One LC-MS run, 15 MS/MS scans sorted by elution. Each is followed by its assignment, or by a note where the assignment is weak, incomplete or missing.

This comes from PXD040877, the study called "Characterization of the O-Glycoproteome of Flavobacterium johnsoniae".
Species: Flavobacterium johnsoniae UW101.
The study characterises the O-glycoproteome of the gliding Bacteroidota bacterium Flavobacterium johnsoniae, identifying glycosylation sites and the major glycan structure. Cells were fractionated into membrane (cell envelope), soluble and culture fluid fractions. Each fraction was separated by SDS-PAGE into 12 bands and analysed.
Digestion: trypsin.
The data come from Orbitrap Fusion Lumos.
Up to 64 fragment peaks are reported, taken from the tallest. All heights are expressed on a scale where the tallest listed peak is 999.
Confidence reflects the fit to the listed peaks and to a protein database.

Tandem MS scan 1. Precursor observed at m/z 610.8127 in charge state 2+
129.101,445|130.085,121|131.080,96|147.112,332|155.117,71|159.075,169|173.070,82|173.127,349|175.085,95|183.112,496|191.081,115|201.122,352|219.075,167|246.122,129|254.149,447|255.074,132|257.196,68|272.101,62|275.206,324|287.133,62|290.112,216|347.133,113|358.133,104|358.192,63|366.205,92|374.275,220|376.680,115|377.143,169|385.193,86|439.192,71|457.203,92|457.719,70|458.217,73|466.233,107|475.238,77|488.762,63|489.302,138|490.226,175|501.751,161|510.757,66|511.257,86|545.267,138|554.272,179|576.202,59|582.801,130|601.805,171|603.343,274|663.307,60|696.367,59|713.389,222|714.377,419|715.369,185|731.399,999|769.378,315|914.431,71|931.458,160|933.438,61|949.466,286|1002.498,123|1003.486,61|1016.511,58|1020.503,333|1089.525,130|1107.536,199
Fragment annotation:
ion	m/z
y1-H2O	129.101
y1-NH3	130.085
internal SA-CO	131.080
y1	147.112
internal SA	159.075
a2	173.127
b2-H2O	183.112
b2	201.122
b3-H2O	254.149
y2-H2O	257.196
y2	275.206
internal AW[+31.9898]	290.112
internal W[+31.9898]Q	347.133
internal QND	358.133
y6^2+	366.205
y3	374.275
internal SAW[+31.9898]	377.143
internal QNDV	457.203
y7-H2O^2+	466.233
y7^2+	475.238
y4	489.302
b4	490.226
y8-H2O^2+	501.751
y8^2+	510.757
y9-H2O^2+	545.267
y9^2+	554.272
internal W[+31.9898]QND	576.202
p-H2O^2+	601.805
y5	603.343
y6-H2O	713.389
y6-NH3	714.377
y6	731.399
y7-H2O	931.458
y7	949.466
y8-H2O	1002.498
y8-NH3	1003.486
y8	1020.503
y9-H2O	1089.525
y9	1107.536
Sequences that fit:
- LSAW[+31.9898]QNDVKK, probability 0.90
Modified residues: dioxidation on W4; Precursor neutral mass: 1219.611 Da

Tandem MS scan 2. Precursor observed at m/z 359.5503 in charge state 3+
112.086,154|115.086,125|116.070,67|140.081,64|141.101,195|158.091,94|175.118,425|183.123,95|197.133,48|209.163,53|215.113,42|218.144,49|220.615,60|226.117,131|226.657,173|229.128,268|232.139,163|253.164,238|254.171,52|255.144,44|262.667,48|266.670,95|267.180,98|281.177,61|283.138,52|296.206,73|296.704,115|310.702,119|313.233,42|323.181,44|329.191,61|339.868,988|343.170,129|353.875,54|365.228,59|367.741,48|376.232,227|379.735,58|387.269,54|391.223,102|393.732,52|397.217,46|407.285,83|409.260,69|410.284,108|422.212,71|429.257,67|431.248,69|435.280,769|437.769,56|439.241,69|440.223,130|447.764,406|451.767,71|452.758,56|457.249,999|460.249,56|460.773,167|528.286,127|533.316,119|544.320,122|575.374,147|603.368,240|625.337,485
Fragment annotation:
ion	m/z
imm(R-NH3)	112.086
y1-NH3	158.091
y1	175.118
b1	183.123
y2-NH3	215.113
b3-NH3^2+	218.144
y4-NH3^2+	220.615
internal PQ	226.117
b3^2+	226.657
y4^2+	229.128
y2	232.139
b4-NH3^2+	266.670
internal PQG	283.138
b2	296.206
b5^2+	310.702
y3-NH3	343.170
p-NH3^3+	353.875
y7^2+	391.223
b3-NH3	435.280
y4-H2O	439.241
y4-NH3	440.223
y8^2+	447.764
b8^2+	451.767
y4	457.249
y5	528.286
b5-NH3	603.368
y6	625.337
Sequences that fit:
- [+26.0157]-RLRPAPQGR, probability 0.90
Modified residues: an acetaldehyde adduct on the N-terminus; Precursor neutral mass: 1075.629 Da

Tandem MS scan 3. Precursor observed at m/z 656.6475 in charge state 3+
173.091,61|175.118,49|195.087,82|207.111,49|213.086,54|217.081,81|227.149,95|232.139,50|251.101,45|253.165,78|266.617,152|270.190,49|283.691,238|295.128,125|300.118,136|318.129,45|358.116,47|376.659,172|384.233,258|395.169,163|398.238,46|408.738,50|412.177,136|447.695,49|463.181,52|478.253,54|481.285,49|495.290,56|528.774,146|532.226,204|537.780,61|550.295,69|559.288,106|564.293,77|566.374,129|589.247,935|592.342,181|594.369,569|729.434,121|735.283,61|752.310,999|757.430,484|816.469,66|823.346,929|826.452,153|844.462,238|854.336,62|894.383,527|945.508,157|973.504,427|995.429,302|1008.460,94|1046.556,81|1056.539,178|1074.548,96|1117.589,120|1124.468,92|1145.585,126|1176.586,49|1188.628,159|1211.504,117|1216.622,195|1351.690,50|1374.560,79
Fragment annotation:
ion	m/z
internal TA	173.091
y1	175.118
internal GH	195.087
internal SE	217.081
y2	232.139
internal YS	251.101
b2-NH3	253.165
y4^2+	266.617
b2	270.190
y5^2+	295.128
internal SET-H2O	300.118
internal SET	318.129
internal GHM[+31.9898]	358.116
y6^2+	376.659
b3	384.233
y3	395.169
y7^2+	412.177
y8^2+	447.695
b8-H2O^2+	478.253
b4	481.285
b9-H2O^2+	528.774
y4	532.226
b9^2+	537.780
b10-H2O^2+	564.293
a5	566.374
y5	589.247
b5	594.369
a6	729.434
y6-NH3	735.283
y6	752.310
b6	757.430
a7	816.469
y7	823.346
b7-H2O	826.452
b7	844.462
y8	894.383
a8	945.508
b8	973.504
y9	995.429
a9	1046.556
b9-H2O	1056.539
b9	1074.548
a10	1117.589
y10	1124.468
b10	1145.585
a11	1188.628
y11	1211.504
b11	1216.622
y12	1374.560
Sequences that fit:
- LRNPIYSETAAYGHM[+31.9898]GR, probability 0.90
Modified residues: dioxidation on M15; Precursor neutral mass: 1966.921 Da

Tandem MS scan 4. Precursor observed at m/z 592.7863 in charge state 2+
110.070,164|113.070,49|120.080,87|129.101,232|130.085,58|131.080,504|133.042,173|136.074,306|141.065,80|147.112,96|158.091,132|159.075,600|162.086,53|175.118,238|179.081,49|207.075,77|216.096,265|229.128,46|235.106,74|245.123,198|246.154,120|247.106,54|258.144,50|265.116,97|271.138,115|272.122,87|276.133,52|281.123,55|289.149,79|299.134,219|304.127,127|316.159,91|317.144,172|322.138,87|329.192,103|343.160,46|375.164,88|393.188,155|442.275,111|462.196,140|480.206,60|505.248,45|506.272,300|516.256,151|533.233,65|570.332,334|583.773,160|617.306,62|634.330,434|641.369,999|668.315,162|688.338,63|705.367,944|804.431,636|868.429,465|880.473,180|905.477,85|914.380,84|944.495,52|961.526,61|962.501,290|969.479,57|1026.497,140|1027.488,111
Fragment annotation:
ion	m/z
imm(F)	120.080
a2	131.080
b2-H2O	141.065
y1-NH3	158.091
b2	159.075
y1	175.118
b3	216.096
y2-NH3	229.128
y2	246.154
a4	289.149
b4-H2O	299.134
b4	317.144
y7	868.429
y8	969.479
y9	1026.497
Sequences that fit:
- SAGTFAQLM[+31.9898]AR, probability 0.80
Precursor neutral mass: 1183.558 Da

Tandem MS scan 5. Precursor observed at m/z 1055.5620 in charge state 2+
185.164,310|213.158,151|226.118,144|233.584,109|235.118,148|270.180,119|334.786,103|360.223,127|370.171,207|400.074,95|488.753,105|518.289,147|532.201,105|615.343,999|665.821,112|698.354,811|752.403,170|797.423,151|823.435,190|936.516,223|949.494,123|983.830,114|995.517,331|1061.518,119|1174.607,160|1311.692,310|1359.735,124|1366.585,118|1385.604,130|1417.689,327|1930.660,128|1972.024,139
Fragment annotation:
ion	m/z
a2	185.164
b2	213.158
internal HP	235.118
b3	270.180
y3	360.223
internal PSAN	370.171
y5	518.289
y6	615.343
y7	752.403
y15-NH3^2+	797.423
y8	823.435
y9	936.516
y18^2+	949.494
b10	1061.518
b11	1174.607
y12	1311.692
Sequences that fit:
- IVGETGGK[+57.0215]DFIIAHPSANVK, probability 0.70
Precursor neutral mass: 2109.109 Da

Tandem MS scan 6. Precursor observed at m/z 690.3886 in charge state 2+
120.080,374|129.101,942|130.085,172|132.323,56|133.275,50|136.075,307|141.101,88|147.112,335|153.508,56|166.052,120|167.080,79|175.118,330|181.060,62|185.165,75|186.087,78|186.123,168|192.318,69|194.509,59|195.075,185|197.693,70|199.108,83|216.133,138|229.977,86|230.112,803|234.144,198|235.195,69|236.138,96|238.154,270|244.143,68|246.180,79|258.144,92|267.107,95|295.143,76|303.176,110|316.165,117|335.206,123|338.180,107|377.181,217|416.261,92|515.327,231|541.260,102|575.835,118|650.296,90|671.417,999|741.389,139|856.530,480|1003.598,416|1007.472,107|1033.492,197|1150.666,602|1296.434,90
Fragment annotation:
ion	m/z
imm(F)	120.080
y1	175.118
b2	230.112
internal FF	295.143
y2	303.176
b3	377.181
y3	416.261
y4	515.327
y9^2+	575.835
y6	671.417
y7	856.530
y8	1003.598
y9	1150.666
Sequences that fit:
- TQFFK[+57.0215]GVVIQR, probability 0.75
Precursor neutral mass: 1378.763 Da

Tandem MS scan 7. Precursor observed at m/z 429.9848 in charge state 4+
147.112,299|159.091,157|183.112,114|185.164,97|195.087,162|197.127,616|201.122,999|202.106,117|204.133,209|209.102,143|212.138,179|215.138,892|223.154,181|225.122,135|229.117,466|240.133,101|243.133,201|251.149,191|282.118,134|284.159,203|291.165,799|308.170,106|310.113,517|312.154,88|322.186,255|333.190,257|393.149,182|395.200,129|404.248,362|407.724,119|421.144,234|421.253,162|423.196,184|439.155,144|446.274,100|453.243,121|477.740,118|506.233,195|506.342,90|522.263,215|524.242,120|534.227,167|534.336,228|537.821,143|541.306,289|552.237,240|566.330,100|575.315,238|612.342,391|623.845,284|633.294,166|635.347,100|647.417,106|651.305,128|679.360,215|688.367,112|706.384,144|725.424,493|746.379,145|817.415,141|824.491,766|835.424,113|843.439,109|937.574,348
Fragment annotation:
ion	m/z
y1	147.112
internal GH	195.087
a2	201.122
y2	204.133
internal AH	209.102
internal EL-CO	215.138
internal HI-CO	223.154
internal EL-H2O	225.122
b2	229.117
internal EL	243.133
internal HI	251.149
y3	291.165
internal GHI	308.170
internal N[+0.9840]GH	310.113
internal IAH	322.186
internal HISG	395.200
y4	404.248
internal VIAH	421.253
internal N[+0.9840]GHI	423.196
internal EN[+0.9840]GH	439.155
y10^2+	537.821
y5	541.306
y11^2+	566.330
y6	612.342
y12^2+	623.845
y13-H2O^2+	679.360
y13^2+	688.367
y7	725.424
y8	824.491
y9	937.574
Sequences that fit:
- VELEN[+0.9840]GHIVIAHISGK, probability 0.98
Modified residues: deamidation on N5; Precursor neutral mass: 1715.910 Da

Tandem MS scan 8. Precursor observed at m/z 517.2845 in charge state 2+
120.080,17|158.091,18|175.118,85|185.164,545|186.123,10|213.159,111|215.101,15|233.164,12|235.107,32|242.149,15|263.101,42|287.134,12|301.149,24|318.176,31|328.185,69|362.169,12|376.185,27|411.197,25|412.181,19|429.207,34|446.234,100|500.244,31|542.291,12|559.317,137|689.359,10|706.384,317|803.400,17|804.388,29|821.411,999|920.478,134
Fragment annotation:
ion	m/z
imm(F)	120.080
y1-NH3	158.091
y1	175.118
a2	185.164
b2	213.159
internal VD	215.101
internal DF-CO	235.107
internal IQ	242.149
internal DF	263.101
y2-NH3	301.149
y2	318.176
b3	328.185
internal VDF	362.169
internal DFI	376.185
y3-NH3	429.207
y3	446.234
y4-NH3	542.291
y4	559.317
y5-NH3	689.359
y5	706.384
y6-H2O	803.400
y6-NH3	804.388
y6	821.411
y7	920.478
Sequences that fit:
- LVDFIQE[+14.0157]R, probability 0.90
Modified residues: methylation on E7; Precursor neutral mass: 1032.554 Da

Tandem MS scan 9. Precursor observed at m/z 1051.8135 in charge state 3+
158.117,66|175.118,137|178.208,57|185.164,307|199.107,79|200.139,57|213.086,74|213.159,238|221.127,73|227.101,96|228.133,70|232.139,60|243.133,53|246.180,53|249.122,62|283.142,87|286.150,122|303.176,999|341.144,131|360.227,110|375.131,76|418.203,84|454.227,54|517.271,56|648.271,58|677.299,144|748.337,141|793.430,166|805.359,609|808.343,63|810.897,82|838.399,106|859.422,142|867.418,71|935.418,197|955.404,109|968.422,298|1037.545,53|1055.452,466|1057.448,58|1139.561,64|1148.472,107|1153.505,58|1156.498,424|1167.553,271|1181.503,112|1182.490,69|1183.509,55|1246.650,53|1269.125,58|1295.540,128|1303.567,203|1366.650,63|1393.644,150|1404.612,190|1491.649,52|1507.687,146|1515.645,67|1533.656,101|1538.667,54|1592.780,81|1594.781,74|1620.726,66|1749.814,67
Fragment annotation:
ion	m/z
y1	175.118
a2	185.164
internal PE-CO	199.107
internal NI-CO	200.139
b2	213.159
internal TF-CO	221.127
internal PE	227.101
internal NI	228.133
internal IE	243.133
internal TF	249.122
y2-NH3	286.150
y2	303.176
internal NPE	341.144
b3	360.227
internal P[+15.9949]M[+15.9949]N	375.131
y3	418.203
internal PENI	454.227
y4	517.271
y5	677.299
y6	748.337
b6	793.430
y7	805.359
b13^2+	810.897
y8	968.422
y9	1055.452
a9	1139.561
y10	1156.498
b9	1167.553
y11	1303.567
b11	1393.644
y12	1404.612
b12	1507.687
y13-H2O	1515.645
y13	1533.656
b14	1749.814
Sequences that fit:
- IVFYNRP[+15.9949]M[+15.9949]NPENIETFTSYGAC[+57.0215]VDQR, probability 0.70
Precursor neutral mass: 3152.419 Da

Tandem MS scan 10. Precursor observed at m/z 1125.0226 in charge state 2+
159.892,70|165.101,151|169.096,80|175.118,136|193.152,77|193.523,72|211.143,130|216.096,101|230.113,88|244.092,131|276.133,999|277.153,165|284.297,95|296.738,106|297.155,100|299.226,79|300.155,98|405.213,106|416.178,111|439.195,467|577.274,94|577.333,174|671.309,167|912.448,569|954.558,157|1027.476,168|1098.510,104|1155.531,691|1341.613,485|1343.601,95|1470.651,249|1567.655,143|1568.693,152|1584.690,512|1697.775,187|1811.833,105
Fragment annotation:
ion	m/z
y1	175.118
internal QS	216.096
internal NE	244.092
b2	276.133
internal YL	277.153
internal ADL	300.155
internal QYL	405.213
b3	439.195
y5	671.309
y7	912.448
y8	1027.476
y9	1098.510
y10	1155.531
y11	1341.613
y12	1470.651
y13	1584.690
y14	1697.775
Sequences that fit:
- FQYLINEWGADLQSEHE[+14.0157]R, probability 0.45
- FQYLINEWGADLQSE[+14.0157]HER, probability 0.45
The site of the modification is ambiguous.
Precursor neutral mass: 2248.031 Da

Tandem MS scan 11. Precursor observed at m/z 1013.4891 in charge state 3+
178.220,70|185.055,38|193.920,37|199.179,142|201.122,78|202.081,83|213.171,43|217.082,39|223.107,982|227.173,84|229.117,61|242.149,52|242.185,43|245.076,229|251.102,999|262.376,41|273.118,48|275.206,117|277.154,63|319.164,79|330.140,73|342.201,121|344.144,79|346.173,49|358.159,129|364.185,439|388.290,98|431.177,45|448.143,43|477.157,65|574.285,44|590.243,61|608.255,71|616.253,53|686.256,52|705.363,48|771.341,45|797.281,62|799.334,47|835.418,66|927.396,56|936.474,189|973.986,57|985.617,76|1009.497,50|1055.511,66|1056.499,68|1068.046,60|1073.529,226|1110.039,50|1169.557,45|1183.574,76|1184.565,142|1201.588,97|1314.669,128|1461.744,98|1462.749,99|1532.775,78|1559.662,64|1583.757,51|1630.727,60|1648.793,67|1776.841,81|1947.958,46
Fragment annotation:
ion	m/z
internal LI-CO	199.179
internal ID-CO	201.122
internal SN	202.081
internal DE-CO	217.082
a2	223.107
internal LI	227.173
internal ID	229.117
internal IQ	242.149
internal IK	242.185
internal DE	245.076
b2	251.102
internal SNA	273.118
y2	275.206
internal YL	277.154
internal SNAG	330.140
internal LID	342.201
internal DEV	344.144
b3-H2O	346.173
internal IDE	358.159
b3	364.185
y3	388.290
internal DEVS	431.177
internal NW[+31.9898]D	448.143
b5-H2O	574.285
y6	835.418
y7	936.474
y16^2+	973.986
y17^2+	1009.497
y8-H2O	1055.511
y8-NH3	1056.499
y8	1073.529
y19^2+	1110.039
y9-H2O	1183.574
y9-NH3	1184.565
y9	1201.588
y10	1314.669
y11	1461.744
y11 13C	1462.749
y12	1532.775
y14	1776.841
Sequences that fit:
- SYLIDEVSNAGLEDAFIQHTNW[+31.9898]DIKK, probability 0.85
Modified residues: dioxidation on W22; Precursor neutral mass: 3037.445 Da

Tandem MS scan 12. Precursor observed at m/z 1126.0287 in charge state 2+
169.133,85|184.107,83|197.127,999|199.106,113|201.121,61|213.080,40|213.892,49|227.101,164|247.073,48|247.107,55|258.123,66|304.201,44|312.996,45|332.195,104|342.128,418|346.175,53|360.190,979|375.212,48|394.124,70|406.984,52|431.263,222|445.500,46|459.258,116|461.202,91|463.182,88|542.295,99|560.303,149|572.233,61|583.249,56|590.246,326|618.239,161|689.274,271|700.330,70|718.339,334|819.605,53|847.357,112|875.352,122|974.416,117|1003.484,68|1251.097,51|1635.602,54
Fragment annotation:
ion	m/z
a2	169.133
b2	197.127
internal TP	199.106
internal VT	201.121
internal PE	227.101
internal DM	247.073
internal AW	258.123
a3	332.195
internal PED	342.128
b3	360.190
a4	431.263
b4	459.258
internal DFEA	463.182
b5-H2O	542.295
b5	560.303
y5-H2O	572.233
y5	590.246
internal PEDFE	618.239
internal PEDFEA	689.274
y6-H2O	700.330
y6	718.339
y8	1003.484
Sequences that fit:
- [+26.0157]-LGYVTPEDFEAWVKPEDMV, probability 0.40
Precursor neutral mass: 2250.043 Da

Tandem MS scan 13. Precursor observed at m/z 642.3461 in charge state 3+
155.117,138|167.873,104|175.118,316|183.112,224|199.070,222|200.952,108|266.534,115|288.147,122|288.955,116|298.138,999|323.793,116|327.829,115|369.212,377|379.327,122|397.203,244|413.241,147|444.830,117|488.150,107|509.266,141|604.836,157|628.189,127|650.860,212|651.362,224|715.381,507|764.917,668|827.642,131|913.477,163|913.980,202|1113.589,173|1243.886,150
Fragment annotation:
ion	m/z
a2	155.117
y1	175.118
b2	183.112
y4^2+	288.147
b3	298.138
a4	369.212
b4	397.203
y8^2+	509.266
y11^2+	650.860
y11^2+ 13C	651.362
y12^2+	715.381
y13^2+	764.917
y9-NH3	1113.589
Sequences that fit:
- [+26.0157]-VGDVVEAVILTLDREDR, probability 0.75
Precursor neutral mass: 1924.016 Da

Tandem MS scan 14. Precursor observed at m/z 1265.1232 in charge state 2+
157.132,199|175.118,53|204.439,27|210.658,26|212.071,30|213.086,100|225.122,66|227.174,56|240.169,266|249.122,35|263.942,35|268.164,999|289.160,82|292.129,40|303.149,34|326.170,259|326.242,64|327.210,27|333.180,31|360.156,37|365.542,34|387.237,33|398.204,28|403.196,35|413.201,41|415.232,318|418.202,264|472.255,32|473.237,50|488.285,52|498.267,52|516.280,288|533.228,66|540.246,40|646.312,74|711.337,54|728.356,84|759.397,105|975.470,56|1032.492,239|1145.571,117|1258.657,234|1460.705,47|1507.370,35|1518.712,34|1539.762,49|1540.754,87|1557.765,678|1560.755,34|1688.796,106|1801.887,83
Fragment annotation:
ion	m/z
y1	175.118
internal PD	213.086
internal IL	227.174
a2	240.169
internal FT	249.122
b2	268.164
y2	289.160
internal PDL	326.170
internal DLM	360.156
a3	387.237
b3-NH3	398.204
internal PSDI	413.201
b3	415.232
y3	418.202
a4	488.285
b4-H2O	498.267
b4	516.280
y4	533.228
y5	646.312
b6-NH3	711.337
b6	728.356
y6	759.397
y8	975.470
y9	1032.492
y10	1145.571
y11	1258.657
y13	1460.705
y14-H2O	1539.762
y14-NH3	1540.754
y14	1557.765
y15	1688.796
y16	1801.887
Sequences that fit:
- [+26.0157]-IQFTPDLMPSDILGSEILDENR, probability 0.85
Modified residues: an acetaldehyde adduct on the N-terminus; Precursor neutral mass: 2528.232 Da

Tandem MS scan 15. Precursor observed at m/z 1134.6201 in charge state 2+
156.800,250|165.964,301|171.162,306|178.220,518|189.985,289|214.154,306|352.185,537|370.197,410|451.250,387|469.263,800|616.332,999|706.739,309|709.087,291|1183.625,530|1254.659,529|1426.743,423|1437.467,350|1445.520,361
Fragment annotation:
ion	m/z
b3-H2O	352.185
b3	370.197
b4-H2O	451.250
b4	469.263
b5	616.332
y11	1183.625
y12	1254.659
y14	1426.743
Sequences that fit:
- [+26.0157]-IETVFLLTAASTSFISSSIVR, probability 0.40
Precursor neutral mass: 2267.226 Da